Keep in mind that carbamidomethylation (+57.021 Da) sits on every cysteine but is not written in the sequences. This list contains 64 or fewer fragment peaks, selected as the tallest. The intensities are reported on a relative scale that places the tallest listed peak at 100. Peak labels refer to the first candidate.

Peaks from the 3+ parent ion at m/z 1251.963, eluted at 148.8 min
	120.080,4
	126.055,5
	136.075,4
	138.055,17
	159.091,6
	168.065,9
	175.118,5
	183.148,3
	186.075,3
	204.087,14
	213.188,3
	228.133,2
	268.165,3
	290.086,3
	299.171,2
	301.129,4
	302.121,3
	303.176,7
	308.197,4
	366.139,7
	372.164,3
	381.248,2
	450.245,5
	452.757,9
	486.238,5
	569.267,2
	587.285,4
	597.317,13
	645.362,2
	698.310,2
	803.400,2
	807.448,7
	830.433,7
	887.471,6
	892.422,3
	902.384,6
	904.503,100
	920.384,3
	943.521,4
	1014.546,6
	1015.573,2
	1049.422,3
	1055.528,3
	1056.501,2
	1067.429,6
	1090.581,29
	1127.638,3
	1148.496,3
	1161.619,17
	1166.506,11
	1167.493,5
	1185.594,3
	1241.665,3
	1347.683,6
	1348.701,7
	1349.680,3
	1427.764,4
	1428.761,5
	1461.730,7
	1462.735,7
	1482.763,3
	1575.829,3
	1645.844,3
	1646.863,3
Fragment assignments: 175.12 y1, 303.18 y3, 450.25 y4, 597.32 y5, 807.45 y7, 904.50 y8, 452.76 y8 2+, 1090.58 y9, 1161.62 y10, 1347.68 y11, 1461.73 y12, 1645.84 y14, 920.38 b9, 1067.43 b10, 1166.51 b11, 887.47 y8-NH3, 486.24 b5-H2O, 587.29 b6-H2O, 902.38 b9-H2O, 1049.42 b10-H2O, 1148.50 b11-H2O, 228.13 internal LN, 268.17 internal PLG, 299.17 internal GQL, 301.13 internal NW, 308.20 internal PPI, 372.16 internal NWA, 381.25 internal PLGL, 645.36 internal PLGLYT, 120.08 imm F, 136.08 imm Y, 159.09 imm W, 1462.74 y12 iso1
Matches:
1. ELGGFTEDAM[Oxidation]VPLGLYTGQLALNWAWPPIFFGAR, 0.90
Modifications: oxidation on M10; Molecular formula: C178H257N41O47S; Share of listed intensity explained: 68%; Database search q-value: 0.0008; Protein: Translocator protein (Tspo, P50637); Neutral mass: 3752.867 Da; Residues whose order the peaks leave open: E1-A9, P12-L20, A21-L22, P28-I29, G32-A33

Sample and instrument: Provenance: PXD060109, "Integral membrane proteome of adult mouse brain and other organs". organism=Mus musculus. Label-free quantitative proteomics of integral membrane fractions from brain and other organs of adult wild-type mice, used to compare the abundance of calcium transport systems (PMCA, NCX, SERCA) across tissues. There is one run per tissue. Proteins were digested with trypsin.